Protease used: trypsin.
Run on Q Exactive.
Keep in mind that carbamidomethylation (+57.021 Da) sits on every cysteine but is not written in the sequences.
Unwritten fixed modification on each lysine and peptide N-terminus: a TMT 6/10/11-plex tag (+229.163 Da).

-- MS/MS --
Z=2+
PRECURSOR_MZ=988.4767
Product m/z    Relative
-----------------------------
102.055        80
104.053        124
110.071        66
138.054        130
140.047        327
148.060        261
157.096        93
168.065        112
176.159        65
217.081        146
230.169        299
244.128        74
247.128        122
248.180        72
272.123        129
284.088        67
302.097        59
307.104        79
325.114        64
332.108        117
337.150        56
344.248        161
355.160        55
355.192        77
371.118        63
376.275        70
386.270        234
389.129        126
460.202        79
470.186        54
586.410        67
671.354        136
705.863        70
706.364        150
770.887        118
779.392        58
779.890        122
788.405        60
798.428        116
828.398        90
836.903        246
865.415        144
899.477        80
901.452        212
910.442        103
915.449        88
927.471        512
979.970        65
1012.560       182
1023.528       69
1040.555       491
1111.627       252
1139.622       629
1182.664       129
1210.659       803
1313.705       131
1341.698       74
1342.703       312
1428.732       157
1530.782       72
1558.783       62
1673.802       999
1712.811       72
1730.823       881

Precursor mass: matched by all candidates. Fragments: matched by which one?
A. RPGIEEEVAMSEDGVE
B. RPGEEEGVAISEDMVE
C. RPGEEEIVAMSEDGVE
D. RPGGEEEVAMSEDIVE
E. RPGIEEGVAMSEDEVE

Choice C, RPGEEEIVAMSEDGVE. b and y ions with a match: 12 for A, 6 for B, 14 for C, 4 for D and 4 for E.

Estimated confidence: 99%
Peak annotations: imm. E = 102.055, imm. M = 104.053, y1 = 148.060, internal-GV = 157.096, internal-SE = 217.081, intact tag = 230.169, y2 = 247.128, internal-DGV = 272.123, internal-EDG-H2O = 284.088, internal-EDG = 302.097, internal-SED = 332.108, b1 = 386.270, internal-SEDG = 389.129, b10^2+ = 671.354, b11-H2O^2+ = 705.863, b12^2+ = 779.392, b5 = 798.428, b13-NH3^2+ = 828.398, b13^2+ = 836.903, b14^2+ = 865.415, a6 = 899.477, b6-NH3 = 910.442, b6 = 927.471, precursor-NH3^2+ = 979.970, a7 = 1012.560, b7-NH3 = 1023.528, b7 = 1040.555, a8 = 1111.627, b8 = 1139.622, a9 = 1182.664, b9 = 1210.659, a10 = 1313.705, b10 = 1341.698, b11 = 1428.732